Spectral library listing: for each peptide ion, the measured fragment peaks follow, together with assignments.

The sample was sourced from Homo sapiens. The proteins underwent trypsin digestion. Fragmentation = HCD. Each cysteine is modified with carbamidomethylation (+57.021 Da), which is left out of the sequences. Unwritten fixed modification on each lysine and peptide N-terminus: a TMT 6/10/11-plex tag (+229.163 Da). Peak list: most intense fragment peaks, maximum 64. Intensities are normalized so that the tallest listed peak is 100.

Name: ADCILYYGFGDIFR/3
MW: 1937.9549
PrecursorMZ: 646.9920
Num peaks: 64
116.017 4
119.049 7
120.081 20 imm(F)
133.043 3 imm(C(cam))
136.076 100 imm(Y)
147.113 3
158.093 5 y1-NH3
159.092 4
175.119 16 y1
177.102 4 internal-GF-CO
199.180 3 internal-IL-CO
205.097 5 internal-GF
227.175 2 internal-IL
227.912 3
230.170 7 tag ion
243.133 4
286.139 3 internal-GDI
299.139 7
301.207 4 b1
305.160 5 y2-NH3
320.124 4 internal-FGD
322.187 5 y2
331.180 4
333.192 8
364.187 3
377.145 5 internal-GFGD
384.155 3 internal-YYG
416.234 18 b2
418.232 6
433.261 4
435.272 19 y3
448.218 3
485.254 7
540.208 2
548.270 11 a3
550.297 4 y4
575.265 3
576.265 53 b3
597.834 3
598.336 6
606.837 3
607.320 12 y5
616.333 3
661.355 21 a4
689.349 52 b4
689.424 3
708.299 2
717.382 4
745.375 18
754.389 7 y6
774.439 8 a5
794.382 2 y7-NH3
802.433 39 b5
811.410 34 y7
830.462 3
837.343 3
858.459 8
937.501 3 a6
950.432 3
965.496 9 b6
971.540 3
972.546 3
974.472 25 y8
1137.535 13 y9
Probability: 99%